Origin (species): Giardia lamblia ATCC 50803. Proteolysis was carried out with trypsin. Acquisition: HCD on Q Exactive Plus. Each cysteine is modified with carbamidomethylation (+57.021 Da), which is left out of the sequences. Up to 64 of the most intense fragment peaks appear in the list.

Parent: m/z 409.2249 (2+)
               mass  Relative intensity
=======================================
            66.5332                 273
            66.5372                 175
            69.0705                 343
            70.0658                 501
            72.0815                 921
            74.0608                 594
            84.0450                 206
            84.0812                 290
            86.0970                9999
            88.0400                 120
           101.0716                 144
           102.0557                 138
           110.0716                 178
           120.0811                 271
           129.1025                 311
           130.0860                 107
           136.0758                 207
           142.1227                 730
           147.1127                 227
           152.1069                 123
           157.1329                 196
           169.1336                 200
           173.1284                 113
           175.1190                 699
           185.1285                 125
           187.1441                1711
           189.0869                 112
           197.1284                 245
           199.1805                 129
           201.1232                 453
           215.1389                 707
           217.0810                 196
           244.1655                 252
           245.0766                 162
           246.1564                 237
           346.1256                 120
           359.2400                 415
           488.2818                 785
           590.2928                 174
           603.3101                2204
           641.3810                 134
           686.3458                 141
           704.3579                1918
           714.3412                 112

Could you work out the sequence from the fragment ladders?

With a charge of 2+, the precursor at m/z 409.2249 amounts to 816.435 Da as a neutral molecule.

y series (read from the C-terminus; start 19.018, water plus a proton):
y1 175.1190: +156.1012 = R
y2 246.1564: +71.0374 = A
y3 359.2400: +113.0836 = L/I
y4 488.2818: +129.0418 = E
y5 603.3101: +115.0283 = D
y6 704.3579: +101.0478 = T
Whole peptide (MH+) minus the last y ion: 113.08 = L/I

The sequence assigned to this spectrum is ITDEIAR, and its computed mass is 816.434 Da. Caveat: nothing in these steps tells L from I.

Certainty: secure, 98%
Peak annotations:
  175.1190 y1
  246.1564 y2
  359.2400 y3
  488.2818 y4
  603.3101 y5
  704.3579 y6
  215.1389 b2
  686.3458 y6-H2O
  197.1284 b2-H2O
  187.1441 a2
  157.1329 int(IA-CO)
  185.1285 int(IA)
  189.0869 int(TD-CO)
  217.0810 int(TD)
  245.0766 int(DE)
  346.1256 int(TDE)
  74.0608 T immonium
  84.0450 E-H2O immonium
  86.0970 L/I immonium
  88.0400 D immonium
  102.0557 E immonium